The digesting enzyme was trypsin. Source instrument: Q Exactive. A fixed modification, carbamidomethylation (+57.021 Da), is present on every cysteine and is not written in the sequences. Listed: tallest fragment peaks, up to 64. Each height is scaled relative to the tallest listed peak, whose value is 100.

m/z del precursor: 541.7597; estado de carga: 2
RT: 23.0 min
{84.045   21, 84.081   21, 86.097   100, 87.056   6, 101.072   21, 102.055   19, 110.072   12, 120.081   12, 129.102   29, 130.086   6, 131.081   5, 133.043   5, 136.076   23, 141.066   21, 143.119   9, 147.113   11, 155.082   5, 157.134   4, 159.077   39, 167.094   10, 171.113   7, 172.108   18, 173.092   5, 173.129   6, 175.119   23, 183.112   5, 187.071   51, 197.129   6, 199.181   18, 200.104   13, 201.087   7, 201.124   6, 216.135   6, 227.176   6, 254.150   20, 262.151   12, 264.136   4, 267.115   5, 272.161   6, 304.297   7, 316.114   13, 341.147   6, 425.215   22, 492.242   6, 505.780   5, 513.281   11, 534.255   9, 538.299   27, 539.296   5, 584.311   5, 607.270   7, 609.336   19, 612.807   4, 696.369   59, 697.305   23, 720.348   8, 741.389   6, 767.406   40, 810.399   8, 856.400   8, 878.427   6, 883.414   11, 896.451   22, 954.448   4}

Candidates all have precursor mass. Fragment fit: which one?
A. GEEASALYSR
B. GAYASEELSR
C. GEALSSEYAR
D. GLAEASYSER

Chosen: A (GEEASALYSR). b and y ions matched in the spectrum: 10 for A, 4 for B, 3 for C and 2 for D.

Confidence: 99%
Peak labels:
| m/z | ion |
|---|---|
| 84.05 | imm E-18 |
| 86.10 | imm L/I |
| 102.06 | imm E |
| 136.08 | imm Y |
| 159.08 | a2 |
| 173.09 | int. EA-28 |
| 175.12 | y1 |
| 187.07 | b2 |
| 201.09 | int. EA |
| 254.15 | int. SAL-18 |
| 262.15 | y2 |
| 272.16 | int. SAL |
| 316.11 | b3 |
| 425.22 | y3 |
| 538.30 | y4 |
| 609.34 | y5 |
| 696.37 | y6 |
| 767.41 | y7 |
| 896.45 | y8 |